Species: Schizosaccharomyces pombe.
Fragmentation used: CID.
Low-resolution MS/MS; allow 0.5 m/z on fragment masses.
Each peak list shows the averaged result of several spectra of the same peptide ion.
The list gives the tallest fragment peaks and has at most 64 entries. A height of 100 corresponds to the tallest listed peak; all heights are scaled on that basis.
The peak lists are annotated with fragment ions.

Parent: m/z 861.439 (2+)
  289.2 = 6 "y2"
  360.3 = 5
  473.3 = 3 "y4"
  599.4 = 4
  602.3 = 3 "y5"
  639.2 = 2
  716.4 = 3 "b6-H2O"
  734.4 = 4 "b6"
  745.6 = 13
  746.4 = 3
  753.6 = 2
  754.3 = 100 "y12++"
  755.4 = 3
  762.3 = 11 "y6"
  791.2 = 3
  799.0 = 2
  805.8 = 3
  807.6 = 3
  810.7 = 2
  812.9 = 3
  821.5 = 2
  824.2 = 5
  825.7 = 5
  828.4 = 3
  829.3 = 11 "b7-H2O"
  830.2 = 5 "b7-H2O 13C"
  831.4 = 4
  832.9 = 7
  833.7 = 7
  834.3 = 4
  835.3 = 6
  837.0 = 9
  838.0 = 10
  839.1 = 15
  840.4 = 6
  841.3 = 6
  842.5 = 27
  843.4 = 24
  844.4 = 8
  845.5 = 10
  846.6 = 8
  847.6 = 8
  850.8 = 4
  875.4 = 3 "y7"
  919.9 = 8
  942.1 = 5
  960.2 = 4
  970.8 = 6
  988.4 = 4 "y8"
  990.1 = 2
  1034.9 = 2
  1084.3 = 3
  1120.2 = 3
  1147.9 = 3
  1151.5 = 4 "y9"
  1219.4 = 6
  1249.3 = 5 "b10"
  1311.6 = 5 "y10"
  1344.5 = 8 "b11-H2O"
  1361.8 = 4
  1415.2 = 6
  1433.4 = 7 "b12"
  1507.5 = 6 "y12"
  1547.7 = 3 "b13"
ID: TLPVC[Carbamidomethyl]YLIC[Carbamidomethyl]ELANR
Assignment confidence: almost certain
Modified residues: carbamidomethylation on C5 and carbamidomethylation on C9
Elemental formula: C75H124N20O22S2
Calculated mass: 1720.8640 Da
Intensity explained: 40%
Bond coverage: 10 of 13
Source protein: Uncharacterized protein C18E5.01 (SPBC18E5.01, O59681)
Residues: 182-195
Species: Schizosaccharomyces pombe
Residues whose order the peaks leave open: T1-L2, P3-V4, L11-A12